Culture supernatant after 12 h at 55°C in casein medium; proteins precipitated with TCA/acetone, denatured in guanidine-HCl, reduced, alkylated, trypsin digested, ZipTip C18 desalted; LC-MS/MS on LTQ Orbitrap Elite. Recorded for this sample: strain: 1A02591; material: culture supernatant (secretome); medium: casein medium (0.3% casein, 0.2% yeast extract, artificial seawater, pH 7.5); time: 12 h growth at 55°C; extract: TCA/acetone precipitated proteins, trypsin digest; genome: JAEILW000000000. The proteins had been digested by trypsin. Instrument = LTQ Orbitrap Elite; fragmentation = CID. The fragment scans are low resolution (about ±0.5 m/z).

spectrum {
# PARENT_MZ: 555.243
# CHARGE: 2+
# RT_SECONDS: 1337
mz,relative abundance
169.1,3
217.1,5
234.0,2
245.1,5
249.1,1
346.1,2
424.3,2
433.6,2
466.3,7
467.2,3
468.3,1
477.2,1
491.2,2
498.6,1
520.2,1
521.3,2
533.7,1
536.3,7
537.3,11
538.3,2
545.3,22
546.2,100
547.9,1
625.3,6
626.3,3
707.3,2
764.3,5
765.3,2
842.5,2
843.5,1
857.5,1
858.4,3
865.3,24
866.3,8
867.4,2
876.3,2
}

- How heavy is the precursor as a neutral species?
  In daltons, 1108.471, from (m/z − 1.00728) × 2.

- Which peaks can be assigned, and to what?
  y2	234.0
b2	245.1
y9-H2O++	424.3
parent-H2O++	546.2
y8	764.3
y8 isotope	765.3
b9-H2O	858.4
y9	865.3
y9 isotope	866.3
b9	876.3

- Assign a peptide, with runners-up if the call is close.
  LMTGGEGDDSK
ID confidence: 0.99

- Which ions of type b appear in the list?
  b2 and b9.

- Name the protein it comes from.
  1-pyrroline-5-carboxylate dehydrogenase (rocA, A0A7V9ZA40), residues 384 to 394.